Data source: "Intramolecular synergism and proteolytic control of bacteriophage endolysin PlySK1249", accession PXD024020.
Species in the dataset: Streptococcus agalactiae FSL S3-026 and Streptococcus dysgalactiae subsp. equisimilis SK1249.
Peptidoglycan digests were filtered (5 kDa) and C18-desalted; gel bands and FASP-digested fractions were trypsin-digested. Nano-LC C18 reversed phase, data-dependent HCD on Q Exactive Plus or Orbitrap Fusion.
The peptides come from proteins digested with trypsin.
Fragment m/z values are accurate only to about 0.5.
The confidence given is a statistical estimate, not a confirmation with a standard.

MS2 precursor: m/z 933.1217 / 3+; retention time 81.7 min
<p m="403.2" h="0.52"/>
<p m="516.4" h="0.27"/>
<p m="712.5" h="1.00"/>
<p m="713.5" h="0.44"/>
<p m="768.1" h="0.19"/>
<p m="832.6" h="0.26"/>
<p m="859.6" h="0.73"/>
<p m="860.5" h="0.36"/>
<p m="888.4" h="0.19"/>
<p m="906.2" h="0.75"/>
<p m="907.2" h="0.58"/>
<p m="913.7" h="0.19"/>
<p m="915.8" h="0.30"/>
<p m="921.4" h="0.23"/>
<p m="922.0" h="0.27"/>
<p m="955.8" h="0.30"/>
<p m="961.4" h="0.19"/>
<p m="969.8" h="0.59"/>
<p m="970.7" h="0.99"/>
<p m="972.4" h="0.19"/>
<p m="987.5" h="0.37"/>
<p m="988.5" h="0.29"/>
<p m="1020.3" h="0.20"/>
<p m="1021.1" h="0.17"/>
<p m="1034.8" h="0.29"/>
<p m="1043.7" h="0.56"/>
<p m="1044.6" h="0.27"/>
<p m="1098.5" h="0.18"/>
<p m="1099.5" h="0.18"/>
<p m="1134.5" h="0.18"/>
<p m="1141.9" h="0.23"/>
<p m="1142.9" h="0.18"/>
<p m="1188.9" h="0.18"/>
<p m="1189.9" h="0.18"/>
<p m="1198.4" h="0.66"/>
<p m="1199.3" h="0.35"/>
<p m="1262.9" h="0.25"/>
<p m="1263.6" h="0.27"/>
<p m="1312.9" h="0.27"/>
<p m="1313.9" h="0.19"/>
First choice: EATGTDALEVFETAM[Oxidation]ENIM[Oxidation]PVLEVR
Match confidence: good
Mods: oxidation on M15 and oxidation on M19 | Molecular formula: C119H193N29O44S2 | Error: +8.4 ppm | Explained intensity: 65% | Source protein: Small ribosomal subunit protein uS7 (rpsG, Q8E3E6) | Protein positions: 52-76 | Species: Streptococcus agalactiae | Residues whose order the peaks leave open: E1-L8, T13-N17, P20-V21, V24-R25
Assignments: {"403.2": "y3", "516.4": "y4", "712.5": "y6", "859.6": "y7", "768.1": "y13++", "832.6": "y14++", "906.2": "y15++", "955.8": "y16++", "1020.3": "y17++", "888.4": "b9", "987.5": "b10", "1134.5": "b11", "1263.6": "b12", "913.7": "b17++", "969.8": "b18++", "1043.7": "b19++", "1141.9": "b21++", "1198.4": "b22++", "1262.9": "b23++", "1034.8": "b19-H2O++", "713.5": "y6 isotope", "860.5": "y7 isotope", "988.5": "b10 isotope"}